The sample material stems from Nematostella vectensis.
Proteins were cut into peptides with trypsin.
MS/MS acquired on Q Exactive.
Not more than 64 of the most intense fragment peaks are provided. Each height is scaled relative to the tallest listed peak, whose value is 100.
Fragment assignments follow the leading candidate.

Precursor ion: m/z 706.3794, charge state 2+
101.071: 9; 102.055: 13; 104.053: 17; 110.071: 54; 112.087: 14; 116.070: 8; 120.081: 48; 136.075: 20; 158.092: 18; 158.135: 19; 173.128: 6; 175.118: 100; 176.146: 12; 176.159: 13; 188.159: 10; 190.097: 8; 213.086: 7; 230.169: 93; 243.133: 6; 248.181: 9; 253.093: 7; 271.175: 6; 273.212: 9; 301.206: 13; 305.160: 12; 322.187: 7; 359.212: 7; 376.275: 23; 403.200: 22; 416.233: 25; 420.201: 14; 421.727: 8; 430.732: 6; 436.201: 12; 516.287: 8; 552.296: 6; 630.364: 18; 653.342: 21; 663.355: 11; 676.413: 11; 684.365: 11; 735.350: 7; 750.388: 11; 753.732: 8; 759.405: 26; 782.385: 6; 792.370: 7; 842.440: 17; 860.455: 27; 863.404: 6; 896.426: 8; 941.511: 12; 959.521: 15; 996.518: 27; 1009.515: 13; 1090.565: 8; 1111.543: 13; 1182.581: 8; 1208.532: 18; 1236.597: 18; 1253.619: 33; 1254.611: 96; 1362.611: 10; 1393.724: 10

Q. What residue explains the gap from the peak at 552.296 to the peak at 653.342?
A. gap=101.046; residue=threonine (T); residue mass=101.048

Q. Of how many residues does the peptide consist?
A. The peptide is 10 residues long.

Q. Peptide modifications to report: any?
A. Yes. On the peptide: a TMT 6/10/11-plex tag on the N-terminus.

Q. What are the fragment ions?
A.
imm. E 102.06
imm. M 104.05
imm. R-NH3 112.09
imm. F 120.08
y1-NH3 158.09
y1 175.12
tag ion 230.17
a1 273.21
b1 301.21
y2-NH3 305.16
y2 322.19
b2 416.23
y3-NH3 436.20
y4 552.30
b4 630.36
y5 653.34
b5 759.41
y6 782.39
b6-H2O 842.44
b6 860.46
b7-H2O 941.51
b7 959.52
y8 996.52
b8 1090.57
y9 1111.54

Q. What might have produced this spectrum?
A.
  [TMT6plex]-ADTLETVMFR (very high, 99%)